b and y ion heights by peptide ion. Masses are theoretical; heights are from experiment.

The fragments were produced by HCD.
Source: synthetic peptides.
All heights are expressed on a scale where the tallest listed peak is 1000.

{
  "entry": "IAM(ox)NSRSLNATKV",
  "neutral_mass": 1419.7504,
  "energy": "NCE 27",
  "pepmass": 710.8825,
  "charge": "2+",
  "peak_list": [[185.13,90,"b2"],[246.18,680,"y2"],[332.16,40,"b3"],[347.23,230,"y3"],[418.27,100,"y4"],[446.21,30,"b4"],[502.25,110,"b9++"],[532.31,90,"y5"],[537.77,220,"b10++"],[588.30,240,"b11++"],[618.82,170,"y11++"],[652.34,430,"b12++"],[654.34,250,"y12++"],[689.34,90,"b6"],[776.37,40,"b7"],[889.46,170,"b8"],[1003.50,190,"b9"],[1074.54,480,"b10"],[1089.60,50,"y10"],[1175.58,1000,"b11"]]
}

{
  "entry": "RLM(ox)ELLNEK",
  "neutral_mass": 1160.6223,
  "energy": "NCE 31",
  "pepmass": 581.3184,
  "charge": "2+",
  "peak_list": [[147.11,769,"y1"],[276.16,461,"y2"],[330.18,77,"b5++"],[390.20,461,"y3"],[503.28,154,"y4"],[546.27,461,"b4"],[616.37,77,"y5"],[659.35,692,"b5"],[772.44,1000,"b6"],[886.48,769,"b7"],[1015.52,615,"b8"]]
}

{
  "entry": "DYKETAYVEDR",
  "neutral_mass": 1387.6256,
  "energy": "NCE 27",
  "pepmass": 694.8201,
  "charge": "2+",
  "peak_list": [[175.12,190,"y1"],[279.10,60,"b2"],[290.15,170,"y2"],[407.19,100,"b3"],[419.19,120,"y3"],[518.26,180,"y4"],[536.24,330,"b4"],[555.77,1000,"y9++"],[637.31,840,"y10++"],[681.32,400,"y5"],[708.32,80,"b6"],[752.36,370,"y6"],[853.41,830,"y7"],[871.38,30,"b7"],[970.45,20,"b8"],[982.45,960,"y8"],[1099.49,20,"b9"],[1110.54,130,"y9"],[1214.52,30,"b10"]]
}

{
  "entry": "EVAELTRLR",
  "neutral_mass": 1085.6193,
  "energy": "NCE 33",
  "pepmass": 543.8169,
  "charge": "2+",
  "peak_list": [[175.12,1000,"y1"],[229.12,404,"b2"],[288.20,192,"y2"],[300.16,173,"b3"],[329.72,250,"y5++"],[394.24,58,"y6++"],[429.20,77,"b4"],[429.76,423,"y7++"],[444.30,38,"y3"],[479.30,365,"y8++"],[545.35,135,"y4"]]
}

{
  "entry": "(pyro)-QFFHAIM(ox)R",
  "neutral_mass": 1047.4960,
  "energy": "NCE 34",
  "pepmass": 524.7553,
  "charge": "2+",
  "peak_list": [[175.12,280,"y1"],[259.11,50,"b2"],[322.17,1000,"y5++"],[395.71,240,"y6++"],[406.18,20,"b3"],[435.24,370,"y3"],[469.24,30,"y7++"],[506.28,960,"y4"],[543.24,770,"b4"],[614.27,500,"b5"],[643.33,330,"y5"],[727.36,160,"b6"],[790.40,40,"y6"],[874.39,40,"b7"]]
}

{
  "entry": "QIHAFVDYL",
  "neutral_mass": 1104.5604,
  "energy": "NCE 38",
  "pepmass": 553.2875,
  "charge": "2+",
  "peak_list": [[132.10,1000,"y1"],[295.17,320,"y2"],[379.21,650,"b3"],[450.25,330,"b4"],[597.31,320,"b5"],[811.41,310,"b7"]]
}

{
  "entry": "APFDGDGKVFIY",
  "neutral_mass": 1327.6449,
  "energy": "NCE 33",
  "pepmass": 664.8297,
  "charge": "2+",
  "peak_list": [[169.10,1000,"b2"],[182.08,480,"y1"],[295.17,420,"y2"],[316.17,210,"b3"],[394.68,50,"b8++"],[431.19,340,"b4"],[442.23,60,"y3"],[444.22,80,"b9++"],[488.21,70,"b5"],[517.75,200,"b10++"],[574.29,90,"b11++"],[580.78,60,"y10++"],[603.24,150,"b6"],[629.31,520,"y11++"],[660.26,50,"b7"],[726.42,110,"y6"],[788.36,370,"b8"],[841.45,90,"y7"],[887.43,330,"b9"],[898.47,200,"y8"],[1013.49,470,"y9"],[1034.49,410,"b10"],[1147.58,70,"b11"],[1160.56,310,"y10"]]
}

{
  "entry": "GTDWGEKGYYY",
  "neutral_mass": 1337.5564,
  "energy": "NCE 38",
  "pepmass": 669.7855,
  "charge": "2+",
  "peak_list": [[159.08,230,"b2"],[182.08,1000,"y1"],[345.14,400,"y2"],[460.18,80,"b4"],[517.20,100,"b5"],[646.25,80,"b6"],[693.32,370,"y5"],[774.34,80,"b7"],[831.36,250,"b8"],[879.39,220,"y7"],[994.43,190,"b9"],[1065.47,30,"y8"]]
}

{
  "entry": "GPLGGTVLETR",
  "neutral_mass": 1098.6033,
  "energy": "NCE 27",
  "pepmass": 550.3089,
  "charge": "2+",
  "peak_list": [[155.08,460,"b2"],[175.12,20,"y1"],[268.17,170,"b3"],[276.17,70,"y2"],[325.19,100,"b4"],[382.21,40,"b5"],[405.21,70,"y3"],[473.27,20,"y9++"],[483.26,30,"b6"],[518.29,160,"y4"],[521.80,170,"y10++"],[582.32,20,"b7"],[617.36,140,"y5"],[695.41,10,"b8"],[718.41,120,"y6"],[775.43,290,"y7"],[824.45,10,"b9"],[832.45,1000,"y8"],[945.54,330,"y9"]]
}

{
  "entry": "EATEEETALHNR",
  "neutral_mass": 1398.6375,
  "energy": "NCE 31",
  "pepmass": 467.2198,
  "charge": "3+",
  "peak_list": [[175.12,422,"y1"],[201.09,157,"b2"],[270.16,193,"y4++"],[289.16,385,"y2"],[305.67,265,"y5++"],[356.20,410,"y6++"],[420.72,325,"y7++"],[426.22,639,"y3"],[485.24,1000,"y8++"],[539.30,446,"y4"],[549.76,699,"y9++"],[600.29,458,"y10++"],[610.34,241,"y5"],[711.39,470,"y6"],[840.43,193,"y7"]]
}

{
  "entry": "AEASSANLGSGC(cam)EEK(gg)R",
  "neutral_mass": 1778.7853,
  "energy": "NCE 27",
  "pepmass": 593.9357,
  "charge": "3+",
  "peak_list": [[175.12,80,"y1"],[201.09,900,"b2"],[272.12,160,"b3"],[359.16,40,"b4"],[417.26,90,"y2"],[418.19,40,"y5++"],[446.70,50,"y6++"],[490.22,50,"y7++"],[518.73,140,"y8++"],[546.30,70,"y3"],[575.27,140,"y9++"],[631.27,30,"b7"],[632.29,210,"y10++"],[667.81,210,"y11++"],[675.34,90,"y4"],[711.33,300,"y12++"],[744.35,10,"b8"],[754.84,450,"y13++"],[790.36,1000,"y14++"],[835.37,70,"y5"],[854.88,40,"y15++"],[892.39,190,"y6"],[979.43,190,"y7"],[1036.45,600,"y8"],[1149.53,130,"y9"],[1263.57,60,"y10"],[1334.61,10,"y11"]]
}

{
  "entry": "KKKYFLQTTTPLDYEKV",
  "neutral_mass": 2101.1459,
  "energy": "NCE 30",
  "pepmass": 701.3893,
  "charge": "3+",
  "peak_list": [[118.09,50,"y1"],[129.10,660,"b2++"],[246.18,260,"y2"],[404.76,70,"b6++"],[432.23,410,"y7++"],[468.79,220,"b7++"],[482.75,80,"y8++"],[519.31,260,"b8++"],[538.29,140,"y4"],[569.83,190,"b9++"],[620.36,350,"b10++"],[653.31,160,"y5"],[668.88,210,"b11++"],[766.40,110,"y6"],[782.94,200,"b13++"],[808.51,200,"b6"],[863.45,1000,"y7"],[864.47,500,"b14++"],[928.99,260,"b15++"],[964.50,390,"y8"],[1037.61,80,"b8"],[1065.55,230,"y9"],[1166.59,270,"y10"],[1239.71,130,"b10"]]
}

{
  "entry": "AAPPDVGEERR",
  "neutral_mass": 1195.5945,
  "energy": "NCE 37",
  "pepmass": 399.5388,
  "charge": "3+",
  "peak_list": [[143.08,130,"b2"],[166.11,60,"y2++"],[175.12,350,"y1"],[230.63,130,"y3++"],[323.67,60,"y5++"],[331.22,100,"y2"],[373.20,1000,"y6++"],[430.71,220,"y7++"],[460.26,40,"y3"],[479.24,780,"y8++"],[527.77,80,"y9++"],[589.31,100,"y4"],[646.33,90,"y5"],[745.40,60,"y6"],[860.42,50,"y7"],[957.47,20,"y8"]]
}